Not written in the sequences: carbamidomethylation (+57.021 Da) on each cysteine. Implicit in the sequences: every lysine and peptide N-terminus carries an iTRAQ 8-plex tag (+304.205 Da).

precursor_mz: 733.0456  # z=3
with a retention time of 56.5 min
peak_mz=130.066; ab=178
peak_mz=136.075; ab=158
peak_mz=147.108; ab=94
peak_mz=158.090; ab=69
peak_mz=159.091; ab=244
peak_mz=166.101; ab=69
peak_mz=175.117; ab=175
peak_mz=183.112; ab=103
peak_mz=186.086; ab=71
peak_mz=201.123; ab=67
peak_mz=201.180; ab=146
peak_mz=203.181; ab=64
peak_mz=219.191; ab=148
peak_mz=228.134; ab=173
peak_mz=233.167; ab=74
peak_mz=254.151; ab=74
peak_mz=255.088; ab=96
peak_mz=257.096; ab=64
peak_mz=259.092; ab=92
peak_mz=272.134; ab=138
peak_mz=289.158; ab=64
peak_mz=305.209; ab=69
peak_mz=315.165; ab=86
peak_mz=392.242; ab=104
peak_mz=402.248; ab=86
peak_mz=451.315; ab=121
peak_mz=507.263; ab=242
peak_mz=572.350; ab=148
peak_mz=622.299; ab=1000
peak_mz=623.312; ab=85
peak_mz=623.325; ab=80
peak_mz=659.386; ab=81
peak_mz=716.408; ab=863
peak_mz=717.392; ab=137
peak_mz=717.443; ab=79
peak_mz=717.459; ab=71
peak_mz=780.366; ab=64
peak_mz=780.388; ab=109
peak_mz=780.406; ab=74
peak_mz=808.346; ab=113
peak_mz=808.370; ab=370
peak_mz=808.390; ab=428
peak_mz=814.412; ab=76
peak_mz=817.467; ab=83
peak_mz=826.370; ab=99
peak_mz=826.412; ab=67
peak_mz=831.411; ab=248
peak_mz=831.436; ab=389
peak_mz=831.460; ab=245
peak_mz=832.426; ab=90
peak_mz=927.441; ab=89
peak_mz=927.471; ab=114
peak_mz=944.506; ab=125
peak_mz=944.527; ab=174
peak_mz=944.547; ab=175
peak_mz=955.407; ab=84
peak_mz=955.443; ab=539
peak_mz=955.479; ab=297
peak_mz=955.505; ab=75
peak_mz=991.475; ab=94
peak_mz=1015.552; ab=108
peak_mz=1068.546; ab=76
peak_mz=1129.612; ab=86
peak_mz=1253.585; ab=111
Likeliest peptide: SDDWFLNALN[Deamidated]GSGLLNR, probability 98%
Precursor error: +1.4 ppm; Bonds covered: 15 of 16; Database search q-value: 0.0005; Neutral mass: 2196.115 Da; Order not shown by the fragments: G13-L14
Peak identities:
622.299 b(3)
716.408 y(7)
955.443 b(5)
831.436 y(8)
808.370 b(4)
159.091 immonium W
507.263 b(2)
175.117 y(1)
228.134 int. LN
572.350 y(5)
272.134 y(2)-NH3
944.506 y(9)
927.471 y(9)-NH3
1015.552 y(10)
392.242 b(1)
402.248 y(3)
1129.612 y(11)
315.165 int. GSGL
659.386 y(6)
1068.546 b(6)
814.412 y(8)-NH3
186.086 int. NA
158.090 y(1)-NH3
305.209 cleaved tag
289.158 y(2)

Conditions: The analysed material came from Arachis hypogaea. Proteins were proteolysed with trypsin. The data come from TripleTOF 5600.